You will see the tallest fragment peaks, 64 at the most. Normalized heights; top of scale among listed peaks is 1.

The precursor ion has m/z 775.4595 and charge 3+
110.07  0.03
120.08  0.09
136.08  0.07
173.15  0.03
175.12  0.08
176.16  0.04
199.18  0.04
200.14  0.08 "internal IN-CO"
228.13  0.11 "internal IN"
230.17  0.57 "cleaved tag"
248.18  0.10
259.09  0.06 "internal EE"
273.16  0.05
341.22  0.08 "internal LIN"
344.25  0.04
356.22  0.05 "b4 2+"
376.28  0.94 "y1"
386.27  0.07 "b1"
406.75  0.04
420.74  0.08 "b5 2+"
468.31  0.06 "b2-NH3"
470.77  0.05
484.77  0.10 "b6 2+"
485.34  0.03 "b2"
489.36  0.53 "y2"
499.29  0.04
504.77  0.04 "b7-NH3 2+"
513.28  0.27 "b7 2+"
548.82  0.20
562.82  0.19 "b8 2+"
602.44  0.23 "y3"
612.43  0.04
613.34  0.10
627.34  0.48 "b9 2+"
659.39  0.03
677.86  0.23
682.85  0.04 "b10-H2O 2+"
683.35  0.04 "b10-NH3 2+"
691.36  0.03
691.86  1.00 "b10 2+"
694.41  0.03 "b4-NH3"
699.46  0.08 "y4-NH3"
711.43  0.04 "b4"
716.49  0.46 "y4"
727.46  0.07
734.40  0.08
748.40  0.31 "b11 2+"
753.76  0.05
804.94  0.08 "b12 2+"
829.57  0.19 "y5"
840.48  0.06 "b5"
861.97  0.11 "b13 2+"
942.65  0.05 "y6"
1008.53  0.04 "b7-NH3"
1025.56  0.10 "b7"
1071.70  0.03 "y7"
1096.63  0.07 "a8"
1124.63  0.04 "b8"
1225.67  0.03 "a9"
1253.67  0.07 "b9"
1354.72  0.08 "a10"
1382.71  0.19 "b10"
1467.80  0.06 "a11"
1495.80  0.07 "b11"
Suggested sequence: (+229.16)-RVPEEQGVEELINLIK(+229.16)
Match probability: 99%
Mods: a TMT 6/10/11-plex tag on the N-terminus and a TMT 6/10/11-plex tag on K16
Precursor error: +2.1 ppm
Matched intensity: 83%
Backbone bonds with an ion: 14 of 15
Protein: 4-hydroxy-3-methylbut-2-en-1-yl diphosphate synthase (ferredoxin) (ispG, Q31QC4)
Location: 380-395
Organism: Synechococcus elongatus
Precursor neutral mass: 2323.357 Da
Order not fixed by the main ion series: P3-E4

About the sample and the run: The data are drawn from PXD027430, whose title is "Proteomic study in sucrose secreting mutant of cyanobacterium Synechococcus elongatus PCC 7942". The sample analysed here came from Synechococcus elongatus PCC 7942 = FACHB-805. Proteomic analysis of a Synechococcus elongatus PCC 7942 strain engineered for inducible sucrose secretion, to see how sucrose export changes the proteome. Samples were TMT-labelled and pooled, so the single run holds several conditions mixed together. The sample: strain: PCC 7942. Protein digestion was performed with trypsin. Recorded on Q Exactive HF.